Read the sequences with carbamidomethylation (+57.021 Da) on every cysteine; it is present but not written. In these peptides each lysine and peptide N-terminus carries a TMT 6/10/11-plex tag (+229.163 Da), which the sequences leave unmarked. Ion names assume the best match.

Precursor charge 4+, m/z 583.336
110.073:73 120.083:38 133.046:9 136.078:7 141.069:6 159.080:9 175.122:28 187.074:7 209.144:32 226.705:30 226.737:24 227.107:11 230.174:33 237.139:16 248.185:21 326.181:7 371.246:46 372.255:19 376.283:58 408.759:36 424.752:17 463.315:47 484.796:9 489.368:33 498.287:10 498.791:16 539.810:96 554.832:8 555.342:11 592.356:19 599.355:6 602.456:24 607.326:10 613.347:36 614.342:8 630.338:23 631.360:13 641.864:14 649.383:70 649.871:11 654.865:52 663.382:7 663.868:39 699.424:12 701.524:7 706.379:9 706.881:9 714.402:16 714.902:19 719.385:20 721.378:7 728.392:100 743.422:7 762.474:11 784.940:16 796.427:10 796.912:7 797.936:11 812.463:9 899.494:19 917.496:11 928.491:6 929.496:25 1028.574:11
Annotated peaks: y1 +K = 376.283; y2 +S = 463.315; y3 +E = 592.356; y4 +G = 649.383; y5 +L = 762.474; b3²⁺ +KND = 408.759; b5²⁺ +FD = 539.810; b6²⁺ +F = 613.347; b7²⁺ +T = 663.868; b8²⁺ +E = 728.392; b9²⁺ +L = 784.940; b7-H2O²⁺ = 654.865; b8-H2O²⁺ = 719.385; GE-CO internal = 159.080; GE internal = 187.074; imm F = 120.083; intact tag = 230.174
Proposed peptide: KNDFDFTELLGESK
Probability: 0.99
PTMs: only the fixed ones
Molecular formula: C97[13C]12H171N20[15N]3O32
Bonds covered: 10 of 13

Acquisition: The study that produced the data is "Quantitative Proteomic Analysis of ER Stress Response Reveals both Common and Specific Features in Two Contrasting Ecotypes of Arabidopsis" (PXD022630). Sample organism: Arabidopsis thaliana. Recorded for this sample: material: whole seedlings. The digestion used trypsin. Which instrument and fragmentation? Q Exactive and HCD.